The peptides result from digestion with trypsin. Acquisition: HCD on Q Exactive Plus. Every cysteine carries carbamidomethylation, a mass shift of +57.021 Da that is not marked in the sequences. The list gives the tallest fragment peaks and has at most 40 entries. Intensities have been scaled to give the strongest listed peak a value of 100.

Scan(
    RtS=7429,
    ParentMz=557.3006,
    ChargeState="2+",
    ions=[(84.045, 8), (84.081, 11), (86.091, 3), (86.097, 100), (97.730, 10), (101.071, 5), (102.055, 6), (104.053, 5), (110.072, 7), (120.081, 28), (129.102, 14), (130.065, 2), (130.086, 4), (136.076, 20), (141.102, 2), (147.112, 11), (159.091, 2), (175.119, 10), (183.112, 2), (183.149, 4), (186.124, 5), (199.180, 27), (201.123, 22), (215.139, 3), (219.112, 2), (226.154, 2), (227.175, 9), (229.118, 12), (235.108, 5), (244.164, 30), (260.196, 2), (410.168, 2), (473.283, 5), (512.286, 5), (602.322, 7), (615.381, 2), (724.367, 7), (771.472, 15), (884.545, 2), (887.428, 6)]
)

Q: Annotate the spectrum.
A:
- 84.081: Imm-K-17
- 86.097: Imm-L/I
- 120.081: Imm-F
- 129.102: y1-18
- 130.086: y1-17
- 136.076: Imm-Y
- 147.112: y1
- 199.180: a2
- 219.112: int(AF)
- 226.154: y2-18
- 227.175: b2
- 235.108: int(YA)
- 244.164: y2
- 410.168: int(FFD)
- 724.367: y6
- 887.428: y7

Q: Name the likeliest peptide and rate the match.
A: LLYAFFDPK [0.95]